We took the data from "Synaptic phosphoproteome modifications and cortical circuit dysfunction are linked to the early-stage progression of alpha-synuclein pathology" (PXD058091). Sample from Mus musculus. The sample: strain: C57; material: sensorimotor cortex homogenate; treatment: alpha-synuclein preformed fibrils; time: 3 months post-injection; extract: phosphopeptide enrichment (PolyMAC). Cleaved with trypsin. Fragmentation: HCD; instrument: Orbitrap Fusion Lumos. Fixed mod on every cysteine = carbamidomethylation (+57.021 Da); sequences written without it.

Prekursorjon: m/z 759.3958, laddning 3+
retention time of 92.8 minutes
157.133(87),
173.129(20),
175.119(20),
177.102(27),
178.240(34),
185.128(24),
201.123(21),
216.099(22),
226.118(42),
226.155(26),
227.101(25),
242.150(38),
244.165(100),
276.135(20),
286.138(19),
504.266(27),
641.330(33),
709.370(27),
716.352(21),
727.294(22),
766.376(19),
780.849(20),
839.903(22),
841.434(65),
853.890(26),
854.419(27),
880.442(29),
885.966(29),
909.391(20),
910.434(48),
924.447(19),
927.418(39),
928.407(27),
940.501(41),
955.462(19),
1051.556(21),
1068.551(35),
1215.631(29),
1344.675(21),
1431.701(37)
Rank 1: AIGFQSQLSEFQVSLHDLEK [probable, 90%]
Modifications: none; Monoisotopic mass: 2275.1485 Da; Precursor error: +7.5 ppm; Intensity explained: 47%; Protein: Nuclease EXOG, mitochondrial (Exog, Q8C163); Location: 255-274; Species: Mus musculus; Measured neutral mass: 2275.166 Da; Order taken from the database: A1-I2, F4-Q5, S6-L8, S14-L15, D17-K20
Labelled peaks:
157.133(87) [a2],
173.129(20) [int LS-CO],
175.119(20) [unknown],
177.102(27) [unknown],
178.240(34) [unknown],
185.128(24) [b2],
201.123(21) [int LS],
216.099(22) [int QS],
226.118(42) [unknown],
226.155(26) [unknown],
227.101(25) [unknown],
242.150(38) [b3],
244.165(100) [unknown],
276.135(20) [int FQ],
286.138(19) [unknown],
504.266(27) [y4],
641.330(33) [y5],
709.370(27) [unknown],
716.352(21) [y12 2+],
727.294(22) [unknown],
766.376(19) [unknown],
780.849(20) [unknown],
839.903(22) [unknown],
841.434(65) [y7],
853.890(26) [unknown],
854.419(27) [unknown],
880.442(29) [y15 2+],
885.966(29) [unknown],
909.391(20) [unknown],
910.434(48) [unknown],
924.447(19) [unknown],
927.418(39) [unknown],
928.407(27) [unknown],
940.501(41) [y8],
955.462(19) [unknown],
1051.556(21) [y9-NH3],
1068.551(35) [y9],
1215.631(29) [y10],
1344.675(21) [y11],
1431.701(37) [y12]